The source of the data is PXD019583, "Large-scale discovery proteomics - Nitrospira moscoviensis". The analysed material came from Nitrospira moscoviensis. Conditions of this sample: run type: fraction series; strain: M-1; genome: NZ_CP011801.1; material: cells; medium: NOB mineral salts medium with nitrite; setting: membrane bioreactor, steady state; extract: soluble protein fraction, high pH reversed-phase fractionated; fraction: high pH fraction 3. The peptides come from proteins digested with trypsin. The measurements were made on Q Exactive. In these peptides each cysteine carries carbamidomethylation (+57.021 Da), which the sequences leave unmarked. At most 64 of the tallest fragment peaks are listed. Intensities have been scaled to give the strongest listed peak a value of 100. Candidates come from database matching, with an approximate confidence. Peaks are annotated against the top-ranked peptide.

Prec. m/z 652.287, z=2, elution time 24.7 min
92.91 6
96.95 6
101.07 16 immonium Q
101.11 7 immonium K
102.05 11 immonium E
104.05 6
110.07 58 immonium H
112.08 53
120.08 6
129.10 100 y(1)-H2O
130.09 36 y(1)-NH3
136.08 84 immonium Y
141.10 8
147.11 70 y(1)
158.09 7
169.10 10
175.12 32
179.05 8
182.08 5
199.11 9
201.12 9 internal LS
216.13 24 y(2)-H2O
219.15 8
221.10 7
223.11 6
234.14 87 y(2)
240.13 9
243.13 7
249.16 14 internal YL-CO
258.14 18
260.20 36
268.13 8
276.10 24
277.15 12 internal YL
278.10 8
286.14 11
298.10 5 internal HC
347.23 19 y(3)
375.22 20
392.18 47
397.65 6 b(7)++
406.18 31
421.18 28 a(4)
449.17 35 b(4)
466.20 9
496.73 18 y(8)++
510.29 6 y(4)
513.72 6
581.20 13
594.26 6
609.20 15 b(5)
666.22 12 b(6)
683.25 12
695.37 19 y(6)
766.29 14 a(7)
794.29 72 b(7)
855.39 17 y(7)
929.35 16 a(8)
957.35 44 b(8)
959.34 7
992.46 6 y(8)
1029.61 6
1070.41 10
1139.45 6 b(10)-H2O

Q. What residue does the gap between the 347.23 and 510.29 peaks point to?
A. With a residue mass of 163.06, tyrosine (Y) matches the gap of 163.06.

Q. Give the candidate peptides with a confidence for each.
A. (pyro)-QAEHCGQYLSK (confidence 0.99)

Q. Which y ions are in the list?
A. y1, y2, y3, y4, y6, y7 and y8.

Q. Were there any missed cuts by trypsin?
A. No missed cleavages.